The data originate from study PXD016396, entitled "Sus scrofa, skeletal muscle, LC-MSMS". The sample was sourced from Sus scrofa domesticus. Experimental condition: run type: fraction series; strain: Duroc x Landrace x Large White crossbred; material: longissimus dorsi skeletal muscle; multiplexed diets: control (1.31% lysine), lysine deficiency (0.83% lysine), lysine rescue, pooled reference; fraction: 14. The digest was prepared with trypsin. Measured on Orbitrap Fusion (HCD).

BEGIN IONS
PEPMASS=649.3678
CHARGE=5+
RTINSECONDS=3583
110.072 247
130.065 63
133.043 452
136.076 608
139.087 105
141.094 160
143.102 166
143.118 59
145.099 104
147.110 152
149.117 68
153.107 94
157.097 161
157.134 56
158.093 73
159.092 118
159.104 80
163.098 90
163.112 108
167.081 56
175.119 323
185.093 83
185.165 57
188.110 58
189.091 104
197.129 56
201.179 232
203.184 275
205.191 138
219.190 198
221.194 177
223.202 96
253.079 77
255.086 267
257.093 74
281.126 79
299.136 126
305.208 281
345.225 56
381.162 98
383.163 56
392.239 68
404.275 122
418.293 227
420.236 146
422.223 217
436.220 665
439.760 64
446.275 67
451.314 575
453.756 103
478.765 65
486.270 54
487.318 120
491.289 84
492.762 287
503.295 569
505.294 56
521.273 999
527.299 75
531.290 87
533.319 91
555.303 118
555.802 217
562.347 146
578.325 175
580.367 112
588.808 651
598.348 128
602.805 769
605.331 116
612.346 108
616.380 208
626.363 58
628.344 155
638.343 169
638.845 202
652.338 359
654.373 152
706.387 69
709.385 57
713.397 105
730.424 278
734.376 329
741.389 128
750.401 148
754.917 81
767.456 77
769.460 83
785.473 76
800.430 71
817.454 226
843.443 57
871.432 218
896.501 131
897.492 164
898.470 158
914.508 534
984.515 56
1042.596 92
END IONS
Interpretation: [iTRAQ8plex]-VIHDHFGIVEGLM[Oxidation]TTVHAITATQK[iTRAQ8plex]
Match probability: 90%
Other candidates: -
PTMs: an iTRAQ 8-plex tag on the N-terminus, oxidation on M13 and an iTRAQ 8-plex tag on K24
Elemental formula: C131[13C]14H236N38[15N]2O41S
Matched intensity: 11%
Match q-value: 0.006
Observed mass: 3241.803 Da
Order taken from the database: I2-D4, V9-E10, L12-Q23
Peaks accounted for: H immonium (110.072), b1+ (404.275), y1+ (451.314), b5++ (453.756), b6++ (527.299), b7++ (555.802), y2-NH3+ (562.347), b8++ (612.346), b11++ (754.917), b4+ (769.460), y14++ (896.501)